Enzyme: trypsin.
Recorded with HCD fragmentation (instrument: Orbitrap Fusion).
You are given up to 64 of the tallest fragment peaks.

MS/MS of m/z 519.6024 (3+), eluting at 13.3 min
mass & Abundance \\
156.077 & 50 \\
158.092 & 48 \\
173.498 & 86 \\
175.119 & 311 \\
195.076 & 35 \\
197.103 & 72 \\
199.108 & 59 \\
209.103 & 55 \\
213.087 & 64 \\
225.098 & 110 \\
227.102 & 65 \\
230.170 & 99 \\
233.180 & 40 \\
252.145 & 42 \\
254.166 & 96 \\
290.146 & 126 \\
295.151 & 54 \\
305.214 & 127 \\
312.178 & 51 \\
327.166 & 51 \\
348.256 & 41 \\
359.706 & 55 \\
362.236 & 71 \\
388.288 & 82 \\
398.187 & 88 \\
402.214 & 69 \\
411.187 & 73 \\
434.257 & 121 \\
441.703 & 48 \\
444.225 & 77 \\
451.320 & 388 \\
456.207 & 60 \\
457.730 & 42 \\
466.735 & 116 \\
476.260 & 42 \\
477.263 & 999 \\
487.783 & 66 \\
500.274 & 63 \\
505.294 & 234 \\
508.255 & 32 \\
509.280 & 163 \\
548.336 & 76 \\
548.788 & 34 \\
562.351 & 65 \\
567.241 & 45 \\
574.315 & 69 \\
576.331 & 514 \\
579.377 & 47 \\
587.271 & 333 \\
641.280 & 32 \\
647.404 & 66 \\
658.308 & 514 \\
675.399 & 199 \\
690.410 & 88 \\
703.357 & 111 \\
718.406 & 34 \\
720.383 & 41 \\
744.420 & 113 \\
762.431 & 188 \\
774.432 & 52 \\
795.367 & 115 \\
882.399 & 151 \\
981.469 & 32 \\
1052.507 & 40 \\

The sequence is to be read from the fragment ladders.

Precursor (3+) at m/z 519.6024: neutral mass 1555.785 Da.

Starting from water plus a proton (19.018), the y series reads from the C-terminus:
y1 175.119: +156.101 = R
y2 312.178: +137.059 = H
y ion 587.271: +275.093 = perhaps M(+15.99) + Q (order unknown)
y ion 658.308: +71.037 = A
y ion 795.367: +137.059 = H
y ion 882.399: +87.032 = S
y ion 981.469: +99.070 = V
y ion 1052.507: +71.038 = A
From the end of the y ladder to the whole peptide (MH+): 504.29 = perhaps A + E, after taking off the terminal +304.21 (order unknown)

Take a proton (1.007) as the start and read the b series from the N-terminus:
b1 434.257: +433.250 = E with the terminal +304.21
b2 505.294: +71.037 = A
b3 576.331: +71.037 = A
b4 675.399: +99.068 = V
b5 762.431: +87.032 = S

From these steps alone: (+304.21)-EAAVSHA{275.093}HR.

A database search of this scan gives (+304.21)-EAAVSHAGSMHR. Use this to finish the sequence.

275.093 Da is GSM, whose residues add up to 275.094.
Calculated mass 1555.785 Da; observed 1555.785 Da.

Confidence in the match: 0.99
Ion assignments:
175.119 y1
312.178 y2
587.271 y5
658.308 y6
795.367 y7
398.187 y7++
882.399 y8
441.703 y8++
981.469 y9
1052.507 y10
434.257 b1
505.294 b2
576.331 b3
675.399 b4
762.431 b5
158.092 y1-NH3
295.151 y2-NH3
641.280 y6-NH3
744.420 b5-H2O
548.788 b9-H2O++
548.336 a3
647.404 a4
197.103 SH-CO internal
209.103 HA internal
225.098 SH internal
305.214 cleaved tag